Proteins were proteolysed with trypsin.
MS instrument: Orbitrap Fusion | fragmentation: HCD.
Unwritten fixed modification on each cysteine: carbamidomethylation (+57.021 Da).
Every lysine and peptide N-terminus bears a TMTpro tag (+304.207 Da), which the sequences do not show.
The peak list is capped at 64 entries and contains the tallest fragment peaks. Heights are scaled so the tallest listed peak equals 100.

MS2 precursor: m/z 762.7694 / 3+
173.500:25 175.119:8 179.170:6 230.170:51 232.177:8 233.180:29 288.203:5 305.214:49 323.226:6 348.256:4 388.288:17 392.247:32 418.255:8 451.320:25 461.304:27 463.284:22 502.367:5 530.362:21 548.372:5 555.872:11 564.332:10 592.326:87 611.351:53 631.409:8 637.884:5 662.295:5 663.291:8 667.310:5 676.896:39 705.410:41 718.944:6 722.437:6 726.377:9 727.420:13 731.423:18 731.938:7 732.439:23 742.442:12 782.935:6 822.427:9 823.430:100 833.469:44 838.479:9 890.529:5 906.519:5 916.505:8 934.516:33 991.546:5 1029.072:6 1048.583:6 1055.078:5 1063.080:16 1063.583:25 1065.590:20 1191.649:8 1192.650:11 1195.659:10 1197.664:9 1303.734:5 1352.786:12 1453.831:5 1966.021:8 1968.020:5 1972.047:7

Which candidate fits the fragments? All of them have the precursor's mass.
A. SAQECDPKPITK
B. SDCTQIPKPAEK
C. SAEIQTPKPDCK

C
How many b and y ions does each candidate match? 3 for A, 4 for B and 16 for C.

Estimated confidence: confident, 99%
Peak identities:
305.214  whole tag
392.247  b1
451.320  y1
463.284  b2
502.367  int(PK-CO)
530.362  int(PK)
564.332  a3
592.326  b3
611.351  y2
631.409  int(TPK)
676.896  y6 2+
705.410  b4
726.377  y3
727.420  y7 2+
732.439  b8 2+
742.442  int(PKPD)
782.935  y8-NH3 2+
823.430  y4
833.469  b5
838.479  b10 2+
906.519  a6
916.505  b6-H2O
934.516  b6
1352.786  y6
1453.831  y7